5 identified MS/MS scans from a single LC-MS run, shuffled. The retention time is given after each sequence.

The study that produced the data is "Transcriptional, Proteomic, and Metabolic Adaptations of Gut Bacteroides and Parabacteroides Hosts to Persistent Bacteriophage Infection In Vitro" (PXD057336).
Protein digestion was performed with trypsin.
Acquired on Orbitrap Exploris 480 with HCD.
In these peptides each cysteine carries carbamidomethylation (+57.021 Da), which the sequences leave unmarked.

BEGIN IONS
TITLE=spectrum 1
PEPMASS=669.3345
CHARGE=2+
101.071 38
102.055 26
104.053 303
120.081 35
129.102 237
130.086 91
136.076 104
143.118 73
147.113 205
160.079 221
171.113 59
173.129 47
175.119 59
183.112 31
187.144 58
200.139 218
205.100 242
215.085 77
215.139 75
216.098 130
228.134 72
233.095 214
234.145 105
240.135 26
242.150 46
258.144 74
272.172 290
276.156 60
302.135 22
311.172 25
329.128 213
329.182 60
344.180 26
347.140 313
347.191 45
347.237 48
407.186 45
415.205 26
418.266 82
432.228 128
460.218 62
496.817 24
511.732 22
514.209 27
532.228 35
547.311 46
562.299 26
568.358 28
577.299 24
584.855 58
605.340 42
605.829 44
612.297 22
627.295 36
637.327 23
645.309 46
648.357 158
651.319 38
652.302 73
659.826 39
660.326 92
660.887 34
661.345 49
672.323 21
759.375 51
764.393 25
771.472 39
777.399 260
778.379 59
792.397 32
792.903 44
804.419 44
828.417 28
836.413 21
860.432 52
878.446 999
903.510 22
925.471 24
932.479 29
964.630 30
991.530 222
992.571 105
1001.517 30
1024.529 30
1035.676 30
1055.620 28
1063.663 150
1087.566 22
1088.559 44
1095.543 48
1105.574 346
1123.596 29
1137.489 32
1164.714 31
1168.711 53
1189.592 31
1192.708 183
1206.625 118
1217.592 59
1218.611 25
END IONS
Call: MTNITETEALSK
ID confidence: 99%
Annotation:
147.113 → y1
234.145 → y2
418.266 → y4
547.311 → y5
648.357 → y6
777.399 → y7
878.446 → y8
991.530 → y9
1105.574 → y10
1206.625 → y11
233.095 → b2
347.140 → b3
460.218 → b4
129.102 → y1-H2O
130.086 → y1-NH3
860.432 → y8-H2O
1087.566 → y10-H2O
1189.592 → y11-NH3
215.085 → b2-H2O
329.128 → b3-H2O
205.100 → a2
432.228 → a4
660.326 → prec-H2O^2
187.144 → internal IT-CO
200.139 → internal NI-CO
215.139 → internal IT
216.098 → internal TN
228.134 → internal NI
302.135 → internal TEA
311.172 → internal TNI-H2O
329.182 → internal TNI
344.180 → internal ITE
102.055 → immonium E
104.053 → immonium M
Looks chimeric with: AVLQRPLTLAEK [z=2] - b2 171.113, y2 276.156, y3 347.191, b5 568.358, y9 1055.620, b10 1063.663, y10 1168.711, b11 1192.708
Retention time: 51.9 min

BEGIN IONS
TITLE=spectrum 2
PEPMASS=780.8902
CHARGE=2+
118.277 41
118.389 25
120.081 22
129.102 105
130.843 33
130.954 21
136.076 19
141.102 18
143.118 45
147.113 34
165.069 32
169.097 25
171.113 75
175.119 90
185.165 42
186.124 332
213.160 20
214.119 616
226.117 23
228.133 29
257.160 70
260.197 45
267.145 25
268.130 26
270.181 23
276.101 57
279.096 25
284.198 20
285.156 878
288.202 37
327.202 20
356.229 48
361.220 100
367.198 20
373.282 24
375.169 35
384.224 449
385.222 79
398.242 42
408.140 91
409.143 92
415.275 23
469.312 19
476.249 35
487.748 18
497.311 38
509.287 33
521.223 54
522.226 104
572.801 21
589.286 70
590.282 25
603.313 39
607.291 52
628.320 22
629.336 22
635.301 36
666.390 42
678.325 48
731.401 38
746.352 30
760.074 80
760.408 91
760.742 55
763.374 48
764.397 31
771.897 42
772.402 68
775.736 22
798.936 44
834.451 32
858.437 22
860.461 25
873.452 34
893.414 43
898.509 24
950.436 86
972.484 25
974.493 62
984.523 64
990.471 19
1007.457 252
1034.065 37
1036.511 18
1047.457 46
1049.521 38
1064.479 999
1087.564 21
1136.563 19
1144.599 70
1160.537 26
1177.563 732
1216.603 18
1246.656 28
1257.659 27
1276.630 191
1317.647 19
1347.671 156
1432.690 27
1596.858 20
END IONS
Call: NVAVIGGGNTAMDSVR
ID confidence: 99%
Annotation:
175.119 → y1
361.220 → y3
476.249 → y4
607.291 → y5
678.325 → y6
893.414 → y8
950.436 → y9
1007.457 → y10
1064.479 → y11
1177.563 → y12
589.286 → y12^2
1276.630 → y13
1347.671 → y14
214.119 → b2
285.156 → b3
384.224 → b4
497.311 → b5
1047.457 → y11-NH3
1160.537 → y12-NH3
267.145 → b3-H2O
268.130 → b3-NH3
367.198 → b4-NH3
186.124 → a2
257.160 → a3
356.229 → a4
469.312 → a5
143.118 → internal VA-CO
171.113 → internal VA
185.165 → internal VI-CO
213.160 → internal VI
228.133 → internal IGG
270.181 → internal VAV
284.198 → internal AVI
327.202 → internal VIGG
Retention time: 60.3 min

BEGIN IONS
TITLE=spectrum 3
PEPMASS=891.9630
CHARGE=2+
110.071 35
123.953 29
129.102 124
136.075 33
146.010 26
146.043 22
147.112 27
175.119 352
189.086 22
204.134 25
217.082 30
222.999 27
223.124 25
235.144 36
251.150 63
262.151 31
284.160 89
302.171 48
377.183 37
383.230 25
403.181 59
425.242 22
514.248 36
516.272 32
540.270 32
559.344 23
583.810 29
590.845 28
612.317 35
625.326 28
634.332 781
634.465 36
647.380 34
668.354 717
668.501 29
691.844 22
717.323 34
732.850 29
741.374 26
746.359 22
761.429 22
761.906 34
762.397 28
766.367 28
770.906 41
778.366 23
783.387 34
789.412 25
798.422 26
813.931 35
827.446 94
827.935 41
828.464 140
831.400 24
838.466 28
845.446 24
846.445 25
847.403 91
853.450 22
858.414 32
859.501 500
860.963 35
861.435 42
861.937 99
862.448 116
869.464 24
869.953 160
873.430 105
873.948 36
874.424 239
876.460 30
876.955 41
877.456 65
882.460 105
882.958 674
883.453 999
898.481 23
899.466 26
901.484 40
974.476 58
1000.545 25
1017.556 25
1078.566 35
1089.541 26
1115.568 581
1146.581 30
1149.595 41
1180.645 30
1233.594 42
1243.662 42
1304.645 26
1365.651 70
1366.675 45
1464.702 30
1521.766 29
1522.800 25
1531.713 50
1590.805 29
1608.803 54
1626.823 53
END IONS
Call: STLVDTAGRVDKFMSR
ID confidence: 99%
Annotation:
175.119 → y1
262.151 → y2
540.270 → y4
668.354 → y5
783.387 → y6
882.460 → y7
583.810 → y10^2
634.332 → y11^2
691.844 → y12^2
741.374 → y13^2
189.086 → b2
302.171 → b3
516.272 → b5
901.484 → b9
1000.545 → b10
1115.568 → b11
1243.662 → b12
1521.766 → b14
1608.803 → b15
766.367 → y6-NH3
1078.566 → y9-NH3
1149.595 → y10-NH3
625.326 → y11-H2O^2
1365.651 → y12-NH3
1464.702 → y13-NH3
789.412 → y14-NH3^2
284.160 → b3-H2O
383.230 → b4-H2O
1590.805 → b15-H2O
882.958 → prec-H2O^2
883.453 → prec-NH3^2
217.082 → internal DT
Retention time: 61.8 min

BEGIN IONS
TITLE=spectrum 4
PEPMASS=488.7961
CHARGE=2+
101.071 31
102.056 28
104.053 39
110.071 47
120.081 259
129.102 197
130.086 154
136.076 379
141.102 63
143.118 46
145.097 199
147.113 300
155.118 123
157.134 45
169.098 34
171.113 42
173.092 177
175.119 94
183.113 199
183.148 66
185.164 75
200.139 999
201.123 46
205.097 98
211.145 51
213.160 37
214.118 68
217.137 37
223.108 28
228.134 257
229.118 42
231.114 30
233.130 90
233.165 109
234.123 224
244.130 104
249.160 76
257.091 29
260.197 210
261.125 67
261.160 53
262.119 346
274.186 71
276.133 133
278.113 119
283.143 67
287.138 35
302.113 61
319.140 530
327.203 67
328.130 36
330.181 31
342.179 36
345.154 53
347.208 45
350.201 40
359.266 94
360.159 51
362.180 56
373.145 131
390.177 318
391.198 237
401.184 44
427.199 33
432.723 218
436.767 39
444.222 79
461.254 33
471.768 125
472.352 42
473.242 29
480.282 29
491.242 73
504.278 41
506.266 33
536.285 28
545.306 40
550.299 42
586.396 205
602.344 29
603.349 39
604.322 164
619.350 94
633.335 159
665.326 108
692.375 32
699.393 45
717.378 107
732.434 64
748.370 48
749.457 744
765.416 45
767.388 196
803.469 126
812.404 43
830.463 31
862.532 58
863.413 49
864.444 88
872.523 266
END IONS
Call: NLYNIVIK
ID confidence: 99%
Annotation:
147.113 → y1
260.197 → y2
359.266 → y3
472.352 → y4
586.396 → y5
749.457 → y6
862.532 → y7
228.134 → b2
391.198 → b3
129.102 → y1-H2O
130.086 → y1-NH3
732.434 → y6-NH3
200.139 → a2
480.282 → prec-NH3^2
327.203 → internal NIV
136.076 → immonium Y
Looks chimeric with: LPYLANMR [z=2] - y1 175.119, b2 211.145, y4 491.242, y5 604.322, y6 767.388, y7 864.444
Retention time: 69.4 min

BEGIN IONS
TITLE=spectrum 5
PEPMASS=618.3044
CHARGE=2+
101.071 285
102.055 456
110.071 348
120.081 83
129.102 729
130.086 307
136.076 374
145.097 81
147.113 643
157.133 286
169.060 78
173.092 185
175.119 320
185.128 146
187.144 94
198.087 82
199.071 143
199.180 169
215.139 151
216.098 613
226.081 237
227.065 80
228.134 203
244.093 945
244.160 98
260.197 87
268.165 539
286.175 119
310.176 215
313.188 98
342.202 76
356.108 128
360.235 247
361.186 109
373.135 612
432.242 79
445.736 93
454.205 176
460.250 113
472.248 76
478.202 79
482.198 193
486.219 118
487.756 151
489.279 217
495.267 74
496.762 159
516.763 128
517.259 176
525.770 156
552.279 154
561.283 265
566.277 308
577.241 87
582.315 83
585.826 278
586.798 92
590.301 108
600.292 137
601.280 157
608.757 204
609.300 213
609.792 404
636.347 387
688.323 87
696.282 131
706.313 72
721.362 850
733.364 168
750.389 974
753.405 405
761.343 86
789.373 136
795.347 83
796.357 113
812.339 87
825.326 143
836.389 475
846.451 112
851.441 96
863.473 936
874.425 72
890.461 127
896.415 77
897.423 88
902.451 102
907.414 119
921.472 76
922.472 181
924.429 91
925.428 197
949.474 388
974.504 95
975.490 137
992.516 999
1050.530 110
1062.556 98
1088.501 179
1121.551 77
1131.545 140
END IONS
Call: NEELNFEGKR
ID confidence: 99%
Annotation:
175.119 → y1
360.235 → y3
489.279 → y4
636.347 → y5
750.389 → y6
863.473 → y7
432.242 → y7^2
992.516 → y8
496.762 → y8^2
1121.551 → y9
561.283 → y9^2
244.093 → b2
373.135 → b3
486.219 → b4
472.248 → y4-NH3
733.364 → y6-NH3
846.451 → y7-NH3
974.504 → y8-H2O
975.490 → y8-NH3
487.756 → y8-H2O^2
552.279 → y9-H2O^2
226.081 → b2-H2O
227.065 → b2-NH3
356.108 → b3-NH3
216.098 → a2
609.300 → prec-H2O^2
609.792 → prec-NH3^2
102.055 → immonium E
120.081 → immonium F
Looks chimeric with: ATIIDPENHPK [z=2] - y1 147.113, b2 173.092, b3 286.175, y4 495.267, y6 721.362, y7 836.389, y8 949.474, y9 1062.556
Retention time: 40.8 min